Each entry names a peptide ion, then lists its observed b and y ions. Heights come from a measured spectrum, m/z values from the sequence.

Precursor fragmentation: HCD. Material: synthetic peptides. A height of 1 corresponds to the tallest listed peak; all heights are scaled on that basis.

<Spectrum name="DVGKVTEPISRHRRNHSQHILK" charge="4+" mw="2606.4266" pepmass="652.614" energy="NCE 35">
<mz>147.113 215.103 260.197 373.281 400.219 499.287 627.026 670.040 700.039 703.723 729.378 736.746 745.725 779.444 783.420 798.451 821.114 940.035 1055.080 1104.615</mz>
<intensity>0.400 0.185 0.354 0.062 0.031 0.108 0.261 0.077 0.108 0.461 0.031 1.000 0.400 0.123 0.123 0.923 0.062 0.092 0.062 0.046</intensity>
<label>"y1" "b2" "y2" "y3" "b4" "b5" "y15^3+" "y16^3+" "b18^3+" "y17^3+" "b7" "y18^3+" "b19^3+" "y19^3+" "b20^3+" "y20^3+" "b21^3+" "y15^2+" "y17^2+" "y18^2+"</label>
</Spectrum>

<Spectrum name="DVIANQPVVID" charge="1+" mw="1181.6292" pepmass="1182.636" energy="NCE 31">
<mz>215.103 328.187 346.197 399.224 513.267 542.318 641.325 738.378 837.446 936.515</mz>
<intensity>0.470 0.940 0.150 0.460 0.260 1.000 0.900 0.110 0.150 0.110</intensity>
<label>"b2" "b3" "y3" "b4" "b5" "y5" "b6" "b7" "b8" "b9"</label>
</Spectrum>

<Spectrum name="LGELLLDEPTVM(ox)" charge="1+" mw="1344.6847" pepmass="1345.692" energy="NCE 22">
<mz>166.053 265.122 413.239 463.222 526.324 592.265 639.408 707.292 754.435 820.376 883.477 933.460 980.530 1081.578 1180.646</mz>
<intensity>0.020 0.020 0.040 1.000 0.040 0.190 0.070 0.100 0.140 0.090 0.690 0.080 0.040 0.120 0.560</intensity>
<label>"y1" "y2" "b4" "y4" "b5" "y5" "b6" "y6" "b7" "y7" "b8" "y8" "b9" "b10" "b11"</label>
</Spectrum>

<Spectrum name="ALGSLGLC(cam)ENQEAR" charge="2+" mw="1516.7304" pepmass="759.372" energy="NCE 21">
<mz>175.119 185.128 242.150 246.156 329.182 375.199 442.266 453.690 499.287 503.257 510.232 538.743 595.285 612.372 617.300 638.801 667.312 723.854 746.343 772.402 901.445 906.373 1015.488 1019.457 1076.479 1143.546 1189.563 1272.589 1276.595 1333.616 1343.626</mz>
<intensity>0.130 0.140 0.080 0.180 0.320 0.140 0.330 0.010 0.170 0.100 0.010 0.060 0.240 0.280 0.200 0.220 0.860 0.130 0.280 0.070 0.060 0.780 0.030 0.240 1.000 0.040 0.180 0.050 0.030 0.120 0.040</intensity>
<label>"y1" "b2" "b3" "y2" "b4" "y3" "b5" "y7^2+" "b6" "y4" "y8^2+" "y9^2+" "y10^2+" "b7" "y5" "y11^2+" "y12^2+" "y13^2+" "y6" "b8" "b9" "y7" "b10" "y8" "y9" "b11" "y10" "b12" "y11" "y12" "b13"</label>
</Spectrum>

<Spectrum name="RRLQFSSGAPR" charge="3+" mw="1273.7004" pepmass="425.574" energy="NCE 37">
<mz>157.108 175.119 213.650 272.172 277.680 394.730 400.230 425.214 426.294 438.246 466.757 487.262 502.275 559.807 574.294 721.363 788.453 849.421 932.506</mz>
<intensity>0.110 1.000 0.020 0.140 0.040 0.030 0.340 0.120 0.130 0.030 0.320 0.470 0.190 0.090 0.450 0.150 0.020 0.040 0.040</intensity>
<label>"b2^2+" "y1" "b3^2+" "y2" "b4^2+" "b6^2+" "y4" "y8^2+" "b3" "b7^2+" "b8^2+" "y5" "b9^2+" "y10^2+" "y6" "y7" "b6" "y8" "b8"</label>
</Spectrum>

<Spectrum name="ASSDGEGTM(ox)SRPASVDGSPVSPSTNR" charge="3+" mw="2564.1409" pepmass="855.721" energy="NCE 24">
<mz>159.076 175.119 361.135 429.227 472.743 547.199 558.768 574.294 608.302 632.267 661.326 675.783 725.317 735.863 760.395 782.831 811.342 813.913 854.858 857.448 930.947 944.480 952.918 981.471 996.434 1001.501 1009.982 1074.503 1095.437 1103.014 1116.528 1160.527 1204.043 1215.596 1302.628 1449.627 1708.708</mz>
<intensity>0.103 0.034 0.172 0.448 0.069 0.103 0.103 0.241 0.069 0.069 0.310 0.069 0.103 0.241 0.034 0.103 0.069 0.103 0.207 0.828 0.207 0.103 0.069 0.172 0.034 0.379 1.000 0.207 0.172 0.448 0.414 0.207 0.138 0.069 0.069 0.069 0.069</intensity>
<label>"b2" "y1" "b4" "y8^2+" "y9^2+" "b6" "y11^2+" "y5" "y12^2+" "b13^2+" "y6" "b14^2+" "b15^2+" "y15^2+" "y7" "b16^2+" "b17^2+" "y16^2+" "b18^2+" "y8" "y18^2+" "y9" "b20^2+" "y19^2+" "b21^2+" "y10" "y20^2+" "y21^2+" "b11" "y22^2+" "y11" "y23^2+" "y24^2+" "y12" "y13" "b15" "b18"</label>
</Spectrum>

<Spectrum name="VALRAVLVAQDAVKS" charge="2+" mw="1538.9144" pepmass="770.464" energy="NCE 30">
<mz>171.113 234.145 333.213 404.250 411.782 440.298 447.300 511.335 519.277 568.843 604.362 610.404 647.336 653.896 685.412 723.488 817.441 822.556 893.593 930.525 1021.652 1136.679 1207.716 1306.784</mz>
<intensity>0.060 0.980 0.140 0.150 0.080 0.060 0.090 0.120 0.100 0.490 0.210 0.190 0.060 0.050 0.030 0.360 0.050 0.770 0.310 0.040 0.170 0.490 0.560 1.000</intensity>
<label>"b2" "y2" "y3" "y4" "b8^2+" "b4" "b9^2+" "b5" "y5" "b11^2+" "b12^2+" "b6" "y6" "b13^2+" "y13^2+" "b7" "y8" "b8" "b9" "y9" "b10" "b11" "b12" "b13"</label>
</Spectrum>